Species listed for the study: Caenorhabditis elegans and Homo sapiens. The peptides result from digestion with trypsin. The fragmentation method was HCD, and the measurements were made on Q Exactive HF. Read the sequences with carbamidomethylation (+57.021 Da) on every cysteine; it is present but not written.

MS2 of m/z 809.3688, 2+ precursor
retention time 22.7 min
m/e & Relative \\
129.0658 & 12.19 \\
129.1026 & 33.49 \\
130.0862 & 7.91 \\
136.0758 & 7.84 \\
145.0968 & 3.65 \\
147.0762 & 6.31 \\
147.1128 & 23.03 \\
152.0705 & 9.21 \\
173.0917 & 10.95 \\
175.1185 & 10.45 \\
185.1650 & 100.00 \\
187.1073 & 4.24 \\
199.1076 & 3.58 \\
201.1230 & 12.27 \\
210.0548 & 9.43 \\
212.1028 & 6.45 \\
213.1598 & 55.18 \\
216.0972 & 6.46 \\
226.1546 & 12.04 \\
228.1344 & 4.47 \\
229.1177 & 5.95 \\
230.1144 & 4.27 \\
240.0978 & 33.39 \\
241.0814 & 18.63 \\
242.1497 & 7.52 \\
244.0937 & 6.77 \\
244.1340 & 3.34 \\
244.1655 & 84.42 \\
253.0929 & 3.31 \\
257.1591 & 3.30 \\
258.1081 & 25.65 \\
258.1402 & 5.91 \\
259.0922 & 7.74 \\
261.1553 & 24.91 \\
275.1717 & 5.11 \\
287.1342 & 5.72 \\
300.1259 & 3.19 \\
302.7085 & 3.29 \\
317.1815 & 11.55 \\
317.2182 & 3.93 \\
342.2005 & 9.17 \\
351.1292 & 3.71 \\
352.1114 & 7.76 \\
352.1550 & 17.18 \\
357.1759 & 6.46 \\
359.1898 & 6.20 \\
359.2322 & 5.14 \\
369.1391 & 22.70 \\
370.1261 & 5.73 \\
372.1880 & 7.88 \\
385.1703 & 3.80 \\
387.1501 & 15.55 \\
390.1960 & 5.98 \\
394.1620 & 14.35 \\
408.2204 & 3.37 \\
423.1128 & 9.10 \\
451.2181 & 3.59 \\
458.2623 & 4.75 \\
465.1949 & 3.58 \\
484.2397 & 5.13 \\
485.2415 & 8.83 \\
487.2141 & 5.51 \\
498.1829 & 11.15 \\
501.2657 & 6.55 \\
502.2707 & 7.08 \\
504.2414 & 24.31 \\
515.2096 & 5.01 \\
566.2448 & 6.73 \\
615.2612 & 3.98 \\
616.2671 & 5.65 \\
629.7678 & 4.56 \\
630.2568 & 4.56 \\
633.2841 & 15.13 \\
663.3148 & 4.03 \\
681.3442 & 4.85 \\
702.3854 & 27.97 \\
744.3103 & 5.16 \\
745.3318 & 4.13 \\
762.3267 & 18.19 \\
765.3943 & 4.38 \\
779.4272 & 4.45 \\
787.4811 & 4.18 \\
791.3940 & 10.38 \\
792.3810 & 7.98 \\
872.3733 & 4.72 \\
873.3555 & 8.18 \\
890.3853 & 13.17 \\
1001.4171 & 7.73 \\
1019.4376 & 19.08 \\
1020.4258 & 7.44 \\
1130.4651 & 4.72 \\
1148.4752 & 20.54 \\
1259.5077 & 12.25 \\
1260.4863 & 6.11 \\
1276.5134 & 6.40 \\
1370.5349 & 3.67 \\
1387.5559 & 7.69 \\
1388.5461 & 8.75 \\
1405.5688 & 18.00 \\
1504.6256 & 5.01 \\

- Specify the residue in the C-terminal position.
  Residue: lysine (K).

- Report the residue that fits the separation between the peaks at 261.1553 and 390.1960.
  The interval measures 129.0407 and matches glutamate (E), residue mass 129.0426.

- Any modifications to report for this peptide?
  No, nothing to report.

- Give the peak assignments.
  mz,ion
185.1650,a2
213.1598,b2
129.1026,y1-H2O
240.0978,int EQ-H2O
258.1081,int EQ
261.1553,y2
504.2414,y4
147.1128,y1
369.1391,int EQE-H2O
1148.4752,y9
1019.4376,y8
241.0814,int EE-H2O
762.3267,y6
1405.5688,y11
387.1501,int EQE
633.2841,y5
890.3853,y7
201.1230,int VE-CO
1259.5077,y10-NH3
342.2005,b3
1388.5461,y11-NH3
873.3555,y7-NH3
130.0862,y1-NH3
372.1880,y3-H2O
259.0922,int EE
1001.4171,y8-H2O
1387.5559,y11-H2O
244.0937,int EN
216.0972,int EN-CO
357.1759,int VEQ
1276.5134,y10
390.1960,y3
229.1177,int VE
487.2141,y4-NH3
744.3103,y6-H2O
515.2096,int QEEQ
1504.6256,y12
872.3733,y7-H2O
1130.4651,y9-H2O
630.2568,y10-NH3++
629.7678,y10-H2O++
230.1144,int EQ-CO

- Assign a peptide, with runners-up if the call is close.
  IVEQEEQEENENK (confident)

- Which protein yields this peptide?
  Protein ORF59 (CELE_R02D5.10, C9IY33, Caenorhabditis elegans), residues 33 to 45.

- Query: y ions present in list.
  y1, y2, y3, y4, y5, y6, y7, y8, y9, y10, y11 and y12.

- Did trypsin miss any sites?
  No missed sites.

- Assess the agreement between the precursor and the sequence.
  That is an error of +4.0 ppm, since the calculated m/z is 809.3656.